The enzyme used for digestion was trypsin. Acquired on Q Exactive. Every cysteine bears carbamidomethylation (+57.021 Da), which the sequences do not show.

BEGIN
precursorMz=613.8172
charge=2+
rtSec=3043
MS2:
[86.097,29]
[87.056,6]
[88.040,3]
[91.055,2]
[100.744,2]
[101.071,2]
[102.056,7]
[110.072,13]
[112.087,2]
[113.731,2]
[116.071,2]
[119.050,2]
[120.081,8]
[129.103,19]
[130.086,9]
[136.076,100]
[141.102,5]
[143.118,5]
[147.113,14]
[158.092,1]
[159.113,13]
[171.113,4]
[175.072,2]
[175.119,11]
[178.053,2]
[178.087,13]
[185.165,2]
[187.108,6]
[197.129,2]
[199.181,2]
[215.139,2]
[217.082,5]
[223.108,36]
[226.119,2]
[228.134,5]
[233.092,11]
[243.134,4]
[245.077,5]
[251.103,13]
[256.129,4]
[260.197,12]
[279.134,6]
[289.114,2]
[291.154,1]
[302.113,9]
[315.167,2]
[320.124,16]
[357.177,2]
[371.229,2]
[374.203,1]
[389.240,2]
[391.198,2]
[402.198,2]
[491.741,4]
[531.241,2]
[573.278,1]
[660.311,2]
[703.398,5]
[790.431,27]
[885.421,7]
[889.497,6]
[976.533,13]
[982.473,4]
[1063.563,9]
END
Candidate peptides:
1) YSSVSSNLELK [99%]
Mods: none; Elemental formula: C53H87N13O20; Matched intensity: 73%; Bonds covered: 8 of 10; Termini: one end was not made by the enzyme
Annotated peaks:
m/z 147.113: y1
m/z 260.197: y2
m/z 389.240: y3
m/z 703.398: y6
m/z 790.431: y7
m/z 889.497: y8
m/z 976.533: y9
m/z 1063.563: y10
m/z 251.103: b2
m/z 129.103: y1-H2O
m/z 130.086: y1-NH3
m/z 371.229: y3-H2O
m/z 233.092: b2-H2O
m/z 320.124: b3-H2O
m/z 223.108: a2
m/z 159.113: int(SV-CO)
m/z 175.072: int(SS)
m/z 187.108: int(SV)
m/z 215.139: int(LE-CO)
m/z 228.134: int(NL)
m/z 243.134: int(LE)
m/z 289.114: int(SSN)
m/z 315.167: int(SNL)
m/z 357.177: int(NLE)
m/z 402.198: int(SSNL)
m/z 86.097: Imm-L/I
m/z 87.056: Imm-N
m/z 102.056: Imm-E
m/z 136.076: Imm-Y